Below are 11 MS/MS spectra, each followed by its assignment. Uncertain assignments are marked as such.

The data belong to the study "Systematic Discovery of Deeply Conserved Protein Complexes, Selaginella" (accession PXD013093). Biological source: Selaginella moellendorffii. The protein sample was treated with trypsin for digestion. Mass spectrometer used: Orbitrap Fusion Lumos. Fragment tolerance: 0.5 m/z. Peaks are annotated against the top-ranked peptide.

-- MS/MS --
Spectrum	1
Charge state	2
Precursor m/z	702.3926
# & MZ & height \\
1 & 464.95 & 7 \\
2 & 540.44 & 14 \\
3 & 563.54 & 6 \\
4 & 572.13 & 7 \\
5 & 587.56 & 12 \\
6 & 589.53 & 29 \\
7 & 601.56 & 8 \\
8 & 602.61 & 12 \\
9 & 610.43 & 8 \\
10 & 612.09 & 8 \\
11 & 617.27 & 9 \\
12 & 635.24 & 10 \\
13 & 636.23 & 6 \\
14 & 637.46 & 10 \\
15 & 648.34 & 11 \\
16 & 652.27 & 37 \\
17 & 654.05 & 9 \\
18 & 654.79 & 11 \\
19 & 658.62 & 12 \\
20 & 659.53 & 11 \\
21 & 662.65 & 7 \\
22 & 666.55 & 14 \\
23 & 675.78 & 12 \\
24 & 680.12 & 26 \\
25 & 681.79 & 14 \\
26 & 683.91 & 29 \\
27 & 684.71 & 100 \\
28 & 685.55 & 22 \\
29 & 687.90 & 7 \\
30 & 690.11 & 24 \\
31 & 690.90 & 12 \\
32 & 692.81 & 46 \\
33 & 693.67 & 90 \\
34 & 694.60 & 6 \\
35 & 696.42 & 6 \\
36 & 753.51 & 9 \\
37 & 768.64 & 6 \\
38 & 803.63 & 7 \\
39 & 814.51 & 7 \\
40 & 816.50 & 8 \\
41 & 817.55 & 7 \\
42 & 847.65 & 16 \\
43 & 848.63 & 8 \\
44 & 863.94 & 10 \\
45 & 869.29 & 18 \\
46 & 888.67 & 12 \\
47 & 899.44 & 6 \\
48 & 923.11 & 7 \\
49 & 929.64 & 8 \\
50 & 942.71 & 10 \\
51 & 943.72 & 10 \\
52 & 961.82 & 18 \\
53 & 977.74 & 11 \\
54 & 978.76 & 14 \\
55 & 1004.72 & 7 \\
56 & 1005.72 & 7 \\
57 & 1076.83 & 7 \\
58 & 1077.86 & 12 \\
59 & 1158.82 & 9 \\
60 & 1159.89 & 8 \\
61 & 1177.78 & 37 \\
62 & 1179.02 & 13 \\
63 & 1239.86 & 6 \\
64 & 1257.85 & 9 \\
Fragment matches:
- 587.56: y5
- 684.71: y6
- 847.65: y7
- 961.82: y8
- 1076.83: y9
- 1177.78: y10
- 589.53: y10²⁺
- 817.55: b7
- 1158.82: b10
- 1257.85: b11
- 666.55: y6-H2O
- 943.72: y8-H2O
- 540.44: b5-NH3
- 929.64: b8-NH3
- 1239.86: b11-H2O
- 693.67: parent-H2O²⁺
- 685.55: y6 iso1
- 848.63: y7 iso1
- 1159.89: b10 iso1
Potential peptides:
  LLTDNYPELVVK (99%)
Backbone bonds with an ion: 8 of 11
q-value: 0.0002

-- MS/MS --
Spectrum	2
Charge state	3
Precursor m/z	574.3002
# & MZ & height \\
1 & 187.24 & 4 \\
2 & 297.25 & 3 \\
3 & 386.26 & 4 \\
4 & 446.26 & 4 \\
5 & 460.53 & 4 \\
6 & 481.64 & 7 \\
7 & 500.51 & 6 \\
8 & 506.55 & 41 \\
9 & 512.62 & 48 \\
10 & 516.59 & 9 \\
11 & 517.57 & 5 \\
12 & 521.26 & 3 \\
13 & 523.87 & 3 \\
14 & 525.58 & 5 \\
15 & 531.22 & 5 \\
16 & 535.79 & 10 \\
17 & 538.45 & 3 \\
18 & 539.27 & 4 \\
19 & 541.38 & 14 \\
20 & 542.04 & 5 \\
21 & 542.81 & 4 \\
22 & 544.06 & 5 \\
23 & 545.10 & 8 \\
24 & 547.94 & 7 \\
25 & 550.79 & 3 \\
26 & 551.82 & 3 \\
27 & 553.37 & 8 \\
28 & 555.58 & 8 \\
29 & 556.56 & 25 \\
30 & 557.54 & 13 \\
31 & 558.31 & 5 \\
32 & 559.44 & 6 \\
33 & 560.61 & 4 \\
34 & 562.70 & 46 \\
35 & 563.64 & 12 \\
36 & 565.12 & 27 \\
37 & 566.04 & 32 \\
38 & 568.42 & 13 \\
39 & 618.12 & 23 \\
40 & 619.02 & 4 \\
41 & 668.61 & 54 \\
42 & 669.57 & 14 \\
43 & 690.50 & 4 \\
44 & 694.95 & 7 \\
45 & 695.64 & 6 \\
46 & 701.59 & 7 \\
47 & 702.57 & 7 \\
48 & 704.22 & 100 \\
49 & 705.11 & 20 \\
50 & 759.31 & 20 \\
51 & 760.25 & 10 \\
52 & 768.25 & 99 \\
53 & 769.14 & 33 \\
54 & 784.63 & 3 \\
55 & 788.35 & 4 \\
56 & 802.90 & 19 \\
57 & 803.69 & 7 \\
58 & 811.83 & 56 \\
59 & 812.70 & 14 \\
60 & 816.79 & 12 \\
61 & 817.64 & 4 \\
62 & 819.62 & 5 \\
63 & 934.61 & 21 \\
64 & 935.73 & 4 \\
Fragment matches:
- 521.26: y4
- 668.61: y12²⁺
- 704.22: y13²⁺
- 768.25: y14²⁺
- 512.62: y14³⁺
- 811.83: y15²⁺
- 541.38: y15³⁺
- 187.24: b2
- 386.26: b4
- 297.25: b3-H2O
- 618.12: y11²⁺ or y5
- 802.90: y15-NH3²⁺ or y15-H2O²⁺
- 568.42: parent-H2O³⁺
Potential peptides:
  VSQATSSVSQKPSTWK (99%)
Backbone bonds with an ion: 5 of 15
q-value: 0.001

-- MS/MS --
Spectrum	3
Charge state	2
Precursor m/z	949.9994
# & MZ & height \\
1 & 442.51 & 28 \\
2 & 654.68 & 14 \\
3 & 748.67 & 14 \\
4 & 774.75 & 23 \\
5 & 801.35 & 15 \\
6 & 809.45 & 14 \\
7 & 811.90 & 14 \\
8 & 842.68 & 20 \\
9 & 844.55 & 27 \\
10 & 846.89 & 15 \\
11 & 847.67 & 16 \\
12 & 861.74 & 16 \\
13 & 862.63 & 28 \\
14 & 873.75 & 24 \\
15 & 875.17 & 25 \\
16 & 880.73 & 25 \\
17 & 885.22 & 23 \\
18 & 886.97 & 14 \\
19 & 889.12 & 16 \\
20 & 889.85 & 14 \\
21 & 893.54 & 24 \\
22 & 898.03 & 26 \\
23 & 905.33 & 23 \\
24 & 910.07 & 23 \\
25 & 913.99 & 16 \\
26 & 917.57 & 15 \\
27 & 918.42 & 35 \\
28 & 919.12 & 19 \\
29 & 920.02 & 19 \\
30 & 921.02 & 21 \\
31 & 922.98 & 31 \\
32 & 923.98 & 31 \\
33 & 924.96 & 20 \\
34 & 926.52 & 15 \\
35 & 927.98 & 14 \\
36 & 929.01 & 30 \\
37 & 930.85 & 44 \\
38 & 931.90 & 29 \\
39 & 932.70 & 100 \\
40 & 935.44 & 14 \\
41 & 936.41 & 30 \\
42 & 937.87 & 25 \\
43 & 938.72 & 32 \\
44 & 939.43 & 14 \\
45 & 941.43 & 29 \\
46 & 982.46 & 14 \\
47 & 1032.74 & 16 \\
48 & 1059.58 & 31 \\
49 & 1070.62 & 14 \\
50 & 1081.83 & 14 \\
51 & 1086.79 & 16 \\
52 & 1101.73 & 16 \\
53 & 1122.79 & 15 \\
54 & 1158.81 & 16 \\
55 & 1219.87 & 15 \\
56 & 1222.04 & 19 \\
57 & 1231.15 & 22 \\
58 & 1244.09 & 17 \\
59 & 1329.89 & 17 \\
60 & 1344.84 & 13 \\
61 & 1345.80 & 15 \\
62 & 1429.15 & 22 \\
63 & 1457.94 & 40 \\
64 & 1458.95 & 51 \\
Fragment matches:
- 442.51: y4
- 654.68: y6
- 898.03: y8
- 1329.89: y12
- 1429.15: y13
- 1344.84: b13
- 1457.94: b14
- 880.73: y8-NH3
- 941.43: parent-H2O²⁺
Potential peptides:
  DANAVVVDM[Oxidation]ANEVLPVVK (90%)
Backbone bonds with an ion: 6 of 17
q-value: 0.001

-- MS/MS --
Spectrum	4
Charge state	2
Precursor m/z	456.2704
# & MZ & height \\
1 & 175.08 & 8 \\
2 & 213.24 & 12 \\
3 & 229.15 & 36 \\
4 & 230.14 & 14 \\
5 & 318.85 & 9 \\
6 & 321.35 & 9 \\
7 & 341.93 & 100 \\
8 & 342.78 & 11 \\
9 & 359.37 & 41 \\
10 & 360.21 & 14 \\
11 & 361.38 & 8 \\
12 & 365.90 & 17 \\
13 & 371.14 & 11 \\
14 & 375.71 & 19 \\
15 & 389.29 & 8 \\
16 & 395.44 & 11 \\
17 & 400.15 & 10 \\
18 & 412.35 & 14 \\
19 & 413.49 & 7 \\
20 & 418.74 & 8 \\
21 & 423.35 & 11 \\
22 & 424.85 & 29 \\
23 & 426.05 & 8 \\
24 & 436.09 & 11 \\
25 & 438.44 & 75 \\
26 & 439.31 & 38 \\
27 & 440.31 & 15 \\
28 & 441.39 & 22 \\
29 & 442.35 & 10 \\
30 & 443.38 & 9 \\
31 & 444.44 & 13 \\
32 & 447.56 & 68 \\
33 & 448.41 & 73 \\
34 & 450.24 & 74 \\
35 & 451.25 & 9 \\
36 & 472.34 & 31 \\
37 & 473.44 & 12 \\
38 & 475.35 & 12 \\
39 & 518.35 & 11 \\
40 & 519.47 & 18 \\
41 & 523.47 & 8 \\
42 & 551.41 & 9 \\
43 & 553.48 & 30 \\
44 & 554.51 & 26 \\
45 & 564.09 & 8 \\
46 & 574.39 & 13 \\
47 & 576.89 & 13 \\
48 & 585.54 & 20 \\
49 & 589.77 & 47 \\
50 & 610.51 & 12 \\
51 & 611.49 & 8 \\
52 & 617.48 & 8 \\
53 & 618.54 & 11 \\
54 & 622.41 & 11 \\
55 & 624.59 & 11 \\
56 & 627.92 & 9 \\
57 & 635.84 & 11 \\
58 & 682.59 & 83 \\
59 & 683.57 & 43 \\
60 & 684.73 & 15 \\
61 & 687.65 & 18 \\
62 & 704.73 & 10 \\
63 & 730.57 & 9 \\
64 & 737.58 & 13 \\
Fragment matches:
- 175.08: y1
- 359.37: y3
- 472.34: y4
- 585.54: y5
- 682.59: y6
- 341.93: y6²⁺
- 230.14: b2
- 553.48: b5
- 737.58: b7
- 213.24: b2-NH3
- 423.35: b4-NH3
- 447.56: parent-H2O²⁺
- 360.21: y3 iso1
- 473.44: y4 iso1
- 683.57: y6 iso1
Potential peptides:
  DNPLIAIR (98%)
Backbone bonds with an ion: 5 of 7
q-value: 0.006

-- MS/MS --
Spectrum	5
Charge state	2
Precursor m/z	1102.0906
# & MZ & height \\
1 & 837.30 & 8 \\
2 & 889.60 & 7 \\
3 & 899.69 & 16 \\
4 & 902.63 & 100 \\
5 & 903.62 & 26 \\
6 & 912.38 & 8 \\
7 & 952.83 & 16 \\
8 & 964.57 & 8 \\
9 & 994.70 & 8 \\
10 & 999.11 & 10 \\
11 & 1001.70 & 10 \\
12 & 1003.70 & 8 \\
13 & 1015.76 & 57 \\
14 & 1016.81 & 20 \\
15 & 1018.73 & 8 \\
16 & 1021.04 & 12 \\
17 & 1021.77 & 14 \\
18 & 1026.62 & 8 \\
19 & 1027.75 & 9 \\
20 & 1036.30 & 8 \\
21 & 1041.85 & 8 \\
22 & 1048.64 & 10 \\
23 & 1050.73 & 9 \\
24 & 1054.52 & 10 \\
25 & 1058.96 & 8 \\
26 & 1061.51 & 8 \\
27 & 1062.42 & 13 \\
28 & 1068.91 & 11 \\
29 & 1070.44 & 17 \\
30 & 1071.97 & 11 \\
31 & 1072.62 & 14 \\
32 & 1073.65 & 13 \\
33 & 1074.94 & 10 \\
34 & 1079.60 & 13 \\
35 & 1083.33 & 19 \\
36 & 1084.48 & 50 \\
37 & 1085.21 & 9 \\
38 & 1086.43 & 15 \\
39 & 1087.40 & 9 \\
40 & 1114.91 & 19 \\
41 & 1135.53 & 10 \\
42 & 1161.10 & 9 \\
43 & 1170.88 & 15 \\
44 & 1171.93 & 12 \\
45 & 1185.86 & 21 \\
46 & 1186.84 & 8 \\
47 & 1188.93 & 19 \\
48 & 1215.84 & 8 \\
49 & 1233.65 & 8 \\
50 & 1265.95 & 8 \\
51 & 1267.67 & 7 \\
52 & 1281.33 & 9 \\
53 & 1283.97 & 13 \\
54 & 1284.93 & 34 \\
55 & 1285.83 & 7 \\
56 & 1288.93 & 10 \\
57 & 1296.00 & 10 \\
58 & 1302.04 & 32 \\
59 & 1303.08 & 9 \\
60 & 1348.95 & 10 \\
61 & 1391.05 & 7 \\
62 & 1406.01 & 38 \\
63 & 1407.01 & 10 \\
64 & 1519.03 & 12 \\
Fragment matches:
- 902.63: y9
- 1015.76: y10
- 1114.91: y11
- 1185.86: y12
- 1348.95: y13
- 1406.01: y14
- 1519.03: y15
- 1058.96: y21²⁺
- 1018.73: b10
- 1188.93: b12
- 1302.04: b13
- 1001.70: b10-NH3
- 1170.88: b12-H2O
- 1283.97: b13-H2O
- 1284.93: b13-NH3
- 903.62: y9 iso1
- 1016.81: y10 iso1
- 1171.93: b12-H2O iso1
- 1186.84: y12 iso1
- 1285.83: b13-NH3 iso1
- 1303.08: b13 iso1
- 1407.01: y14 iso1
Potential peptides:
  SAVLNSLIGYAVLPTGENGATR (90%)
Backbone bonds with an ion: 8 of 21
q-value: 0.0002

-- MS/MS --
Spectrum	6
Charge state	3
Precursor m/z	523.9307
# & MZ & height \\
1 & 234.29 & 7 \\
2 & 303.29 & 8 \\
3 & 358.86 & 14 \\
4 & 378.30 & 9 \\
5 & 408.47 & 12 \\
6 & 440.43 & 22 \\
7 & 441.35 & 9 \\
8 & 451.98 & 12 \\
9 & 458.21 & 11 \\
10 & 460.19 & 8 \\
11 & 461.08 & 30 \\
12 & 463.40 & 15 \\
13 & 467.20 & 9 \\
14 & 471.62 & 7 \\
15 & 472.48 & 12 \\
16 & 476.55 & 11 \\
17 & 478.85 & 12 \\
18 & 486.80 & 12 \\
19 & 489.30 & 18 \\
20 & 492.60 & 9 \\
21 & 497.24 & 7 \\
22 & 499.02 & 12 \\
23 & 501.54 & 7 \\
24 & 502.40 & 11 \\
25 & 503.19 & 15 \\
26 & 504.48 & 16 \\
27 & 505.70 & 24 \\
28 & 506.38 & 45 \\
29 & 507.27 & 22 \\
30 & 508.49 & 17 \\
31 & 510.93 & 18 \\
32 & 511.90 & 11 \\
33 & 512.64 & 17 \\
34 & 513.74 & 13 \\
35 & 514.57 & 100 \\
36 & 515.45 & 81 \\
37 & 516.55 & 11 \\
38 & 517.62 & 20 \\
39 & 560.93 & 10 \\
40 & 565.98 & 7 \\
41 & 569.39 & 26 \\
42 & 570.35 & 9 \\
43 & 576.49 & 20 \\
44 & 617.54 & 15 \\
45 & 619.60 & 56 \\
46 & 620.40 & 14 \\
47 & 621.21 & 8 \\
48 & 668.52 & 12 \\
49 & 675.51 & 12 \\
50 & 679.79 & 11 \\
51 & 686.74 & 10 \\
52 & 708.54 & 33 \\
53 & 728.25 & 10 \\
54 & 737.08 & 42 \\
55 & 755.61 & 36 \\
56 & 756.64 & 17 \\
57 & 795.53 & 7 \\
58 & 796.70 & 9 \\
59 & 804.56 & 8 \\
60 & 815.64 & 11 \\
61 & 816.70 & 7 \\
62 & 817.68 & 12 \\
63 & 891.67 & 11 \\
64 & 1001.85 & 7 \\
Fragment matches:
- 303.29: y3
- 440.43: y4
- 569.39: y5
- 668.52: y6
- 755.61: y7
- 378.30: y7²⁺
- 476.55: y9²⁺
- 619.60: b5
- 358.86: b6²⁺
- 815.64: b7
- 408.47: b7²⁺
- 451.98: b8²⁺
- 1001.85: b9
- 501.54: b9²⁺
- 565.98: b10²⁺
- 472.48: b4-H2O
- 492.60: b9-H2O²⁺
- 441.35: y4 iso1
- 570.35: y5 iso1
- 620.40: b5 iso1
- 756.64: y7 iso1
- 816.70: b7 iso1
Potential peptides:
  GRFEEPVSVEHAGR (99%)
Backbone bonds with an ion: 7 of 13
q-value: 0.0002

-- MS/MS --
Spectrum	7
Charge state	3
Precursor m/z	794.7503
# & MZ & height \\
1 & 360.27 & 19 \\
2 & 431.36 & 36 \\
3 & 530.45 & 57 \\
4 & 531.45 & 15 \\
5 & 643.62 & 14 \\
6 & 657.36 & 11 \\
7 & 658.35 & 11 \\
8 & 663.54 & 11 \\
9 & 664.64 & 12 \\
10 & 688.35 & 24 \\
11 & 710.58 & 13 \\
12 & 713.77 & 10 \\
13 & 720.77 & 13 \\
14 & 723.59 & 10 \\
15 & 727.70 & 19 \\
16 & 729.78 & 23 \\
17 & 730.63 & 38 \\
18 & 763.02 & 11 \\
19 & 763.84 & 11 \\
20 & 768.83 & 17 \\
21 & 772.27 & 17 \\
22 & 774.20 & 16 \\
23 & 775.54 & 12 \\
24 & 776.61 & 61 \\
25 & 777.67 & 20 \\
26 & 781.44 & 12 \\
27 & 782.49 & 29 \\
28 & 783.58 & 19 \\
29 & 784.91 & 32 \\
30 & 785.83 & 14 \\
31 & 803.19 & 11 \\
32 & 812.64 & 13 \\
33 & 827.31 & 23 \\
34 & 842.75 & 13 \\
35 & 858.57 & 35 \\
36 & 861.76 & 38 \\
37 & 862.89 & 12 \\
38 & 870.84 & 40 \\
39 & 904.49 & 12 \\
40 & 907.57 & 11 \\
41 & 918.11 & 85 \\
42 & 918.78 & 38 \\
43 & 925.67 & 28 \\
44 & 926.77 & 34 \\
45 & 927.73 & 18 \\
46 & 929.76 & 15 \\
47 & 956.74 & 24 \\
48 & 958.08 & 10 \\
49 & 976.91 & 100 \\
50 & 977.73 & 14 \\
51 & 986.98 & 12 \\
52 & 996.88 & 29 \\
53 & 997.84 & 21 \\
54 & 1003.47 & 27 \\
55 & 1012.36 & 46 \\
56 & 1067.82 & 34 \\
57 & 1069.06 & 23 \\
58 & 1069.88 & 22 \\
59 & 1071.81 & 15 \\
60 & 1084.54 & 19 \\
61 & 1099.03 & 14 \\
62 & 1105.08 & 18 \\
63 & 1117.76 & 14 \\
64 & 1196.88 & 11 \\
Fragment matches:
- 360.27: y3
- 431.36: y4
- 530.45: y5
- 643.62: y6
- 730.63: y7
- 858.57: y8
- 929.76: y9
- 729.78: y14²⁺
- 842.75: y16²⁺
- 1084.54: y21²⁺
- 812.64: b8
- 925.67: b9
- 1067.82: b11
- 1196.88: b12
- 727.70: b14²⁺
- 763.02: b15²⁺
- 827.31: b16²⁺
- 870.84: b17²⁺
- 976.91: b19²⁺
- 1012.36: b20²⁺
- 861.76: b17-H2O²⁺
- 918.11: b18-H2O²⁺
- 531.45: y5 iso1
Potential peptides:
  SQGGIQQLLAAEQEAQSIVANAR (99%)
Backbone bonds with an ion: 13 of 22
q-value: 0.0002

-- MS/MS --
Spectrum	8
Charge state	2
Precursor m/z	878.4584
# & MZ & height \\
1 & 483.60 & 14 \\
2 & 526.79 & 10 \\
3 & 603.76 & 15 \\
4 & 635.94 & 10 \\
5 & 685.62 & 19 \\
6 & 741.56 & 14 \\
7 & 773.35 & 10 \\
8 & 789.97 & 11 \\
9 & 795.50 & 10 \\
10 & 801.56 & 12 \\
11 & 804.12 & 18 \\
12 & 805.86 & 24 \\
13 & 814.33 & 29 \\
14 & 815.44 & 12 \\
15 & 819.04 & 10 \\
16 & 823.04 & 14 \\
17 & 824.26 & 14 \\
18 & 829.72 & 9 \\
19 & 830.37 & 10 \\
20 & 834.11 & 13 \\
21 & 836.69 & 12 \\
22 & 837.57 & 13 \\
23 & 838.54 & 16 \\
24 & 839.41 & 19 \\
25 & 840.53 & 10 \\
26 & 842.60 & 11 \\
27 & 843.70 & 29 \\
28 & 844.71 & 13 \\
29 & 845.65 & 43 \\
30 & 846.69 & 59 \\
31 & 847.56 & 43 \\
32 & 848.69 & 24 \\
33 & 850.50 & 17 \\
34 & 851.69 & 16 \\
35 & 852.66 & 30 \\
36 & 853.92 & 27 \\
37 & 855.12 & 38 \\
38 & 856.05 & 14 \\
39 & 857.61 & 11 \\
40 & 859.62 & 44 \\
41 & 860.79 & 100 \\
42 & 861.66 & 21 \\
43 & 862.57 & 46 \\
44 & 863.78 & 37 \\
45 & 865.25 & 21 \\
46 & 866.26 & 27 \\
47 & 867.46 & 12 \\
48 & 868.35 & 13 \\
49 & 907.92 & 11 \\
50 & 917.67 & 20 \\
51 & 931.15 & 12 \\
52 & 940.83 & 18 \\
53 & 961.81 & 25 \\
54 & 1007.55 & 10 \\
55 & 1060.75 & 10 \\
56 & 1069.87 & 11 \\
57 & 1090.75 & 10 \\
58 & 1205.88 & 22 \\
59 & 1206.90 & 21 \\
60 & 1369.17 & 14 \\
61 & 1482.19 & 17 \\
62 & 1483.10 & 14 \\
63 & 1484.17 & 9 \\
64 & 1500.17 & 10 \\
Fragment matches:
- 795.50: y6
- 846.69: b8
- 961.81: b9
- 1090.75: b10
- 1205.88: b11
- 829.72: b8-NH3
- 1206.90: b11 iso1
Potential peptides:
  TRPAAHLVDEDYIQK (70%)

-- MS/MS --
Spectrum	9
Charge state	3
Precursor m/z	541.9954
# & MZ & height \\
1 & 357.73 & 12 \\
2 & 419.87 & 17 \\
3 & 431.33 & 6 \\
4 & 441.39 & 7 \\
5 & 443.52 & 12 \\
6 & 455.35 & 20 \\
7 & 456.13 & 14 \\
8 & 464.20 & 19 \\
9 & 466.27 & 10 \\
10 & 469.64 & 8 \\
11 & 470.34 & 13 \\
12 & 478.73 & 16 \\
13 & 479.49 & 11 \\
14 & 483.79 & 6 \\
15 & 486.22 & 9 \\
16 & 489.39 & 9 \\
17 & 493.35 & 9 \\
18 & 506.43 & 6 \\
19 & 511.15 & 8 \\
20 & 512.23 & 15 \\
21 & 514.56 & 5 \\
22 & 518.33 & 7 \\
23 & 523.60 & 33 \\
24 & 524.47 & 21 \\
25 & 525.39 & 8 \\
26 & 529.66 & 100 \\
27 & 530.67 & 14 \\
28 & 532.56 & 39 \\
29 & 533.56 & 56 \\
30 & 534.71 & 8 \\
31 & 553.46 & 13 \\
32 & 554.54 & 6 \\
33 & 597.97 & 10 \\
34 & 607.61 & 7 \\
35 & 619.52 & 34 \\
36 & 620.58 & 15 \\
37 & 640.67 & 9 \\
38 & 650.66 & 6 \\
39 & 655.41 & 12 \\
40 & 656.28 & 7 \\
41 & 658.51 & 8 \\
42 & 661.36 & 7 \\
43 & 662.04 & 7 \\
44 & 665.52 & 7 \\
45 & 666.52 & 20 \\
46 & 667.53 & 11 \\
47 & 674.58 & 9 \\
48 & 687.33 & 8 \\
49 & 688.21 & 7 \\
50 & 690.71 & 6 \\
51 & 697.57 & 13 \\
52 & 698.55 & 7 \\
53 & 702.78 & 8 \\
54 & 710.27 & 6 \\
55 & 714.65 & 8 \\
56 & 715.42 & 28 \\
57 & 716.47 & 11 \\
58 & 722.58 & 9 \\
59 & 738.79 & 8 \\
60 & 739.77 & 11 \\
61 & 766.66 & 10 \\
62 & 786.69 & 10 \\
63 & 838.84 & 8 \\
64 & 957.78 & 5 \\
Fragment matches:
- 658.51: y6
- 715.42: y7
- 443.52: y9²⁺
- 419.87: b8²⁺
- 455.35: b9²⁺
- 597.97: b12²⁺
- 655.41: b13²⁺
- 722.58: b7-NH3
- 532.56: b11-H2O²⁺
- 716.47: y7 iso1
Potential peptides:
  KLVSLVVVAGDIDPAK (90%)
Backbone bonds with an ion: 6 of 15
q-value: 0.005

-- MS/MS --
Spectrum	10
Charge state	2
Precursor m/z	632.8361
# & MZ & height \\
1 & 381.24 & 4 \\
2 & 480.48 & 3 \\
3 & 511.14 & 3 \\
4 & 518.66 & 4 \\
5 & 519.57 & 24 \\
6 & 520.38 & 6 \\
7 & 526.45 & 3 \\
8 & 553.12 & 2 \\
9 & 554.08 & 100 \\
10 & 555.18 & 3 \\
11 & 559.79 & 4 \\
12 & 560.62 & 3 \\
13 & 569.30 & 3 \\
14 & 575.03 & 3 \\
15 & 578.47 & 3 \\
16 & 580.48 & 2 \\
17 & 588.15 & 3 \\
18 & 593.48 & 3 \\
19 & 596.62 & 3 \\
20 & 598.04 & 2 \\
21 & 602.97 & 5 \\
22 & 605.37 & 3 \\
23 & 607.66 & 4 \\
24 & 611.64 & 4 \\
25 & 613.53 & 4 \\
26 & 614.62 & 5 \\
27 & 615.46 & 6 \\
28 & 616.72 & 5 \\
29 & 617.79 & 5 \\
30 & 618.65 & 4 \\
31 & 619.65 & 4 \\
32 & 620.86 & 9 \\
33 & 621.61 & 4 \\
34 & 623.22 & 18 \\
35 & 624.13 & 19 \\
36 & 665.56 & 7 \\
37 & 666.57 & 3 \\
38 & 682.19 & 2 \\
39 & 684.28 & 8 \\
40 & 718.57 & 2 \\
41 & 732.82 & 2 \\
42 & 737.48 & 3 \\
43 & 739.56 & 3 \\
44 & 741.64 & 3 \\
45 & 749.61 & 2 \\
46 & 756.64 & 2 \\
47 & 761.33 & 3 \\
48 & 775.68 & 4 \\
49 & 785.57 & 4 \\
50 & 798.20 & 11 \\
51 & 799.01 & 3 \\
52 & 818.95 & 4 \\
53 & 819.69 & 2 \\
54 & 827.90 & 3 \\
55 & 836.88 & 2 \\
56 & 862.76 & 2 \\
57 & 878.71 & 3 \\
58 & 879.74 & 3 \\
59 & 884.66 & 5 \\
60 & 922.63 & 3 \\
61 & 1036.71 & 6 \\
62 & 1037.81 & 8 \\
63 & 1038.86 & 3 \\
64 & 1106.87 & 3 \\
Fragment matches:
- 381.24: y3
- 593.48: y5
- 554.08: y10²⁺
- 624.13: parent-H2O²⁺
Potential peptides:
  ASPMADVLVFSK (85%)
Backbone bonds with an ion: 3 of 11
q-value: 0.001

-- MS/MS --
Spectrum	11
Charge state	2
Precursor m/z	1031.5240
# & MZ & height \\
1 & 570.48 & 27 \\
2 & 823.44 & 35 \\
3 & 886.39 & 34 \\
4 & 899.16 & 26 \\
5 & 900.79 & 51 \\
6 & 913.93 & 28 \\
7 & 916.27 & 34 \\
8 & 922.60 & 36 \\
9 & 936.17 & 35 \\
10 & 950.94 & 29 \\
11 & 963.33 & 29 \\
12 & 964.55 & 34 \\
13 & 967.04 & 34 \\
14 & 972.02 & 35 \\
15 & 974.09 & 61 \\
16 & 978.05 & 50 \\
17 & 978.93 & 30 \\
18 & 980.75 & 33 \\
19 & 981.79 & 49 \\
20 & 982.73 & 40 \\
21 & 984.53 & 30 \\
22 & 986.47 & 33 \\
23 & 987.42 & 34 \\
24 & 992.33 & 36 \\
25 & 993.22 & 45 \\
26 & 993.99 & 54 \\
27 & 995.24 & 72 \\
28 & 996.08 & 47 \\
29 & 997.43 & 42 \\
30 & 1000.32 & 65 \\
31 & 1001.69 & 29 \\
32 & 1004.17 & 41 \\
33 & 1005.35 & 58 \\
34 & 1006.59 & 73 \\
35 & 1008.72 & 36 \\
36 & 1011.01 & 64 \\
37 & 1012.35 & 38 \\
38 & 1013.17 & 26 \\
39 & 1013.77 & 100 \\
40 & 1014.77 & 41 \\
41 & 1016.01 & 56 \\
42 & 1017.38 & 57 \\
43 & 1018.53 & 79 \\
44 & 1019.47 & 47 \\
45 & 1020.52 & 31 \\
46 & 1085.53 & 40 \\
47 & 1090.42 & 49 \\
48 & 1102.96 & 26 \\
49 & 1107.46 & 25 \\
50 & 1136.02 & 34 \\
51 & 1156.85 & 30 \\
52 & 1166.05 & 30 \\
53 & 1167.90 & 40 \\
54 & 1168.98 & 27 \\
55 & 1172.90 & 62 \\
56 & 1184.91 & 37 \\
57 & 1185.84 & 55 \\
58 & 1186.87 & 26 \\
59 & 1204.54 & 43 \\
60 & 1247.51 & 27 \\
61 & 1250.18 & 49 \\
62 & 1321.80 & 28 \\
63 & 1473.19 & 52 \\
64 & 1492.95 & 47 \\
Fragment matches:
- 570.48: y5
- 900.79: y8
- 1013.77: y9
- 1185.84: y11
- 1492.95: b14
- 1014.77: y9 iso1
- 1186.87: y11 iso1
Potential peptides:
  EFITVASEGDLDNTPVINK (90%)
Backbone bonds with an ion: 4 of 18
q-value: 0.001